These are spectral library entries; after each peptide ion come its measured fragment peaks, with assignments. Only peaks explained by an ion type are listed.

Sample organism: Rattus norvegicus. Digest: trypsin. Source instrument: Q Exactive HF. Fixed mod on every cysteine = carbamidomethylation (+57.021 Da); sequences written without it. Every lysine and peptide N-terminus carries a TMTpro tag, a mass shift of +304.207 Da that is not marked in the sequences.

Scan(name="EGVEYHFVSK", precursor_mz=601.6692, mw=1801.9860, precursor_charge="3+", ms2=[(110.071,100,"imm(H)"),(120.081,6,"imm(F)"),(136.076,22,"imm(Y)"),(257.140,4,"int HF-CO"),(273.135,3,"int YH-CO"),(285.135,4,"int HF"),(301.130,5,"int YH"),(305.215,10,"intact tag"),(434.257,6,"b1"),(448.199,2,"int YHF"),(451.320,20,"y1"),(491.278,7,"b2"),(538.352,36,"y2"),(562.352,6,"a3"),(590.348,13,"b3"),(637.421,34,"y3"),(691.395,5,"a4"),(719.390,63,"b4"),(784.489,31,"y4"),(854.458,14,"a5"),(882.453,76,"b5"),(921.548,8,"y5"),(991.517,13,"a6"),(1019.512,28,"b6"),(1138.585,6,"a7"),(1166.581,10,"b7"),(1265.648,3,"b8"),(1802.986,5,"p")])
Certainty: 0.99

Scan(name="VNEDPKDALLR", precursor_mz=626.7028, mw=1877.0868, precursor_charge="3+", ms2=[(175.119,20,"y1"),(271.176,4,"y2-NH3"),(305.214,8,"intact tag"),(376.288,5,"a1"),(404.283,12,"b1"),(472.324,46,"y4"),(518.325,5,"b2"),(645.388,11,"int DPK"),(647.368,7,"b3"),(716.426,4,"int PKDA"),(762.395,57,"b4"),(1116.705,100,"y7"),(1231.734,5,"y8"),(1406.777,16,"b7"),(1474.815,14,"y10"),(1477.815,8,"b8"),(1573.883,4,"b9-NH3"),(1590.896,6,"b9"),(1878.093,85,"p")])
Certainty: 0.99

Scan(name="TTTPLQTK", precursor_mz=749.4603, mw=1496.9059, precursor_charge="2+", ms2=[(305.214,6,"intact tag"),(339.203,1,"int PLQ"),(378.267,2,"a1"),(406.262,9,"b1"),(451.319,9,"y1"),(479.314,1,"a2"),(489.299,1,"b2-H2O"),(507.309,7,"b2"),(552.367,13,"y2"),(580.362,4,"a3"),(590.347,6,"b3-H2O"),(608.357,21,"b3"),(663.399,3,"y3-NH3"),(680.426,10,"y3"),(740.455,4,"p-H2O(2+)"),(790.498,3,"a5"),(793.509,3,"y4"),(818.494,9,"b5"),(872.552,1,"y5-H2O"),(873.536,1,"y5-NH3"),(890.562,37,"y5"),(918.558,2,"a6"),(946.553,10,"b6"),(991.611,6,"y6"),(1047.600,4,"b7"),(1092.658,6,"y7"),(1497.912,100,"p")])
Certainty: 0.99

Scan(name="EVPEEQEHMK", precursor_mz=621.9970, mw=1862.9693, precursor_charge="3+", ms2=[(110.071,77,"imm(H)"),(305.214,15,"intact tag"),(356.145,13,"int PEE"),(360.213,5,"y3(2+)"),(406.262,5,"a1"),(434.257,46,"b1"),(451.320,78,"y1"),(484.204,9,"int PEEQ"),(505.331,14,"a2"),(533.326,100,"b2"),(582.358,77,"y2"),(613.246,7,"int PEEQE"),(719.419,9,"y3"),(759.421,12,"b4"),(888.463,8,"b5")])
Certainty: 0.99

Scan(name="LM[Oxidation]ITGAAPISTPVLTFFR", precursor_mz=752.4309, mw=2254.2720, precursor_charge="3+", ms2=[(120.081,6,"imm(F)"),(159.076,2,"int TG"),(169.097,3,"int AP"),(169.134,5,"int PV-CO"),(175.119,5,"y1"),(183.149,29,"int PI-CO"),(197.128,5,"int PV"),(211.144,10,"int PI"),(230.114,3,"int TGA"),(280.166,7,"int PIS-H2O"),(298.176,6,"int PIS"),(305.214,4,"intact tag"),(399.224,3,"int PIST"),(418.298,17,"b1"),(469.256,3,"y3"),(501.336,5,"b2-CH4SO"),(565.334,58,"b2"),(570.304,5,"y4"),(614.419,3,"b3-CH4SO"),(650.424,5,"a3"),(678.418,16,"b3"),(683.388,10,"y5"),(715.468,6,"b4-CH4SO"),(761.455,29,"b4-H2O"),(772.491,11,"b5-CH4SO"),(779.466,20,"b4"),(782.456,6,"y6"),(818.476,46,"b5-H2O"),(836.487,49,"b5"),(843.526,15,"b6-CH4SO"),(861.498,4,"y7-H2O"),(862.482,3,"y7-NH3"),(879.509,73,"y7"),(907.524,40,"b6"),(914.563,14,"b7-CH4SO"),(950.565,2,"a7"),(960.548,3,"b7-H2O"),(978.559,55,"b7"),(1049.575,3,"y9-H2O"),(1067.589,62,"y9"),(1180.673,16,"y10"),(1259.711,6,"y11-H2O"),(1277.726,100,"y11"),(1348.766,6,"y12"),(1476.820,3,"y14")])
Certainty: 0.99